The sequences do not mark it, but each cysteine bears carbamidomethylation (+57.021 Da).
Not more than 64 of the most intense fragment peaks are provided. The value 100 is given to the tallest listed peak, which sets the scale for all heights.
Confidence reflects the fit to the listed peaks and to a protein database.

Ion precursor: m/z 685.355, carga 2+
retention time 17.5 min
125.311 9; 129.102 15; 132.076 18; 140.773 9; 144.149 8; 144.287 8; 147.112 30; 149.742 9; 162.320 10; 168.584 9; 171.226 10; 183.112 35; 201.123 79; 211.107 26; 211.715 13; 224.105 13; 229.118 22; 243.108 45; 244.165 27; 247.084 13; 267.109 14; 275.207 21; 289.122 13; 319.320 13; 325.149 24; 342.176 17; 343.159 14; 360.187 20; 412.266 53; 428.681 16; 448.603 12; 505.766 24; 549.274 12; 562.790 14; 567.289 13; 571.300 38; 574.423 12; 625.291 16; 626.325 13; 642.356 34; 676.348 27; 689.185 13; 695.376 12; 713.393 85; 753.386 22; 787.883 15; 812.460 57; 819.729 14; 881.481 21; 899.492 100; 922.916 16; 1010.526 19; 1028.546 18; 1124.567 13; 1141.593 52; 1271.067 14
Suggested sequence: EVNQSVATEHKK
Certainty: 0.99
Calculated monoisotopic mass: 1368.6997 Da
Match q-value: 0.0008
From protein: Divalent metal cation transporter MntH (mntH, A5FLF3)
Residues: 7-18
Precursor neutral mass: 1368.695 Da
Specificity: one end was not made by the enzyme
Order not fixed by the main ion series: E1-V2, T8-E9
Peak identities:
125.311 9 "unknown"; 129.102 15 "y1-H2O"; 132.076 18 "unknown"; 140.773 9 "unknown"; 144.149 8 "unknown"; 144.287 8 "unknown"; 147.112 30 "y1"; 149.742 9 "unknown"; 162.320 10 "unknown"; 168.584 9 "unknown"; 171.226 10 "unknown"; 183.112 35 "unknown"; 201.123 79 "a2"; 211.107 26 "b2-H2O"; 211.715 13 "unknown"; 224.105 13 "unknown"; 229.118 22 "b2"; 243.108 45 "internal NQ"; 244.165 27 "unknown"; 247.084 13 "unknown"; 267.109 14 "internal EH"; 275.207 21 "y2"; 289.122 13 "unknown"; 319.320 13 "unknown"; 325.149 24 "b3-H2O"; 342.176 17 "internal VNQ"; 343.159 14 "b3"; 360.187 20 "unknown"; 412.266 53 "y3"; 428.681 16 "unknown"; 448.603 12 "unknown"; 505.766 24 "y9-NH3++"; 549.274 12 "unknown"; 562.790 14 "y10-NH3++"; 567.289 13 "unknown"; 571.300 38 "y10++"; 574.423 12 "unknown"; 625.291 16 "unknown"; 626.325 13 "unknown"; 642.356 34 "y5"; 676.348 27 "precursor-H2O++"; 689.185 13 "unknown"; 695.376 12 "y6-H2O"; 713.393 85 "y6"; 753.386 22 "unknown"; 787.883 15 "unknown"; 812.460 57 "y7"; 819.729 14 "unknown"; 881.481 21 "y8-H2O"; 899.492 100 "y8"; 922.916 16 "unknown"; 1010.526 19 "y9-NH3"; 1028.546 18 "unknown"; 1124.567 13 "y10-NH3"; 1141.593 52 "y10"; 1271.067 14 "unknown"

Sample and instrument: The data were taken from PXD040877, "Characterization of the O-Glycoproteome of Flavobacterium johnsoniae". The sample material stems from Flavobacterium johnsoniae UW101. Sample conditions: strain: UW101; extract: SDS-PAGE gel bands, trypsin digest. For digestion, trypsin was used. These spectra were measured on Orbitrap Fusion Lumos.